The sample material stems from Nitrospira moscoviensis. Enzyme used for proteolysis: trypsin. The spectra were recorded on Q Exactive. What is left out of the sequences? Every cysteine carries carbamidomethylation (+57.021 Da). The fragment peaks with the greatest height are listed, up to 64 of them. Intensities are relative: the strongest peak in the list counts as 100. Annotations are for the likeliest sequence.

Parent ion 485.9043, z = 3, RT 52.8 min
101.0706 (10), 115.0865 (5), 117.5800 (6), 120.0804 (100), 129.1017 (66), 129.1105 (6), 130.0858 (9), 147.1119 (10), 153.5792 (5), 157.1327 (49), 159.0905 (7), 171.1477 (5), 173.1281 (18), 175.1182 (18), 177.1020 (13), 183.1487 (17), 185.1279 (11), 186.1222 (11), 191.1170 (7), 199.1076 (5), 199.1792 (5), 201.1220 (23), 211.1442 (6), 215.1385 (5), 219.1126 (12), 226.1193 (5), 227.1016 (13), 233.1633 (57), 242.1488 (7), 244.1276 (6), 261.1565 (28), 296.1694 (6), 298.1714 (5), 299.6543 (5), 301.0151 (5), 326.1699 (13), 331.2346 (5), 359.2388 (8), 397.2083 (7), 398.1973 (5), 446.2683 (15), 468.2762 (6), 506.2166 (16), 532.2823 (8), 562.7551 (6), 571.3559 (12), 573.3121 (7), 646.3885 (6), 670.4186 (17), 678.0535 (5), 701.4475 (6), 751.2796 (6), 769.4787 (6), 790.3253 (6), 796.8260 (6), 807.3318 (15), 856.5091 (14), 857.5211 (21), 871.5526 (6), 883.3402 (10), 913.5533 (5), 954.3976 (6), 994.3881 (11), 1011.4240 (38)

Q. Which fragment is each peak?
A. {"120.0804": "imm. F", "129.1017": "y_1-H2O", "233.1633": "a_2", "1011.4240": "y_8", "261.1565": "b_2", "506.2166": "y_8++", "807.3318": "y_6", "994.3881": "y_8-NH3", "147.1119": "y_1", "130.0858": "y_1-NH3", "532.2823": "y_4", "242.1488": "int(AIG)", "244.1276": "y_2-NH3", "562.7551": "y_9++", "954.3976": "y_7"}

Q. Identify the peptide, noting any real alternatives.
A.
1. LFAIGFCDRDNK [99%]

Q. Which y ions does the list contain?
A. y1, y4, y6, y7, y8 and y9.

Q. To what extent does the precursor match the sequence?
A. Expected m/z 485.9065; deviation -4.5 ppm.

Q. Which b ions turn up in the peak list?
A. b2.

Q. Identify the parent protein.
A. Alpha,alpha-trehalose-phosphate synthase (UDP-forming) (NITMOv2_2494, A0A0K2GE99), residues 78 to 89.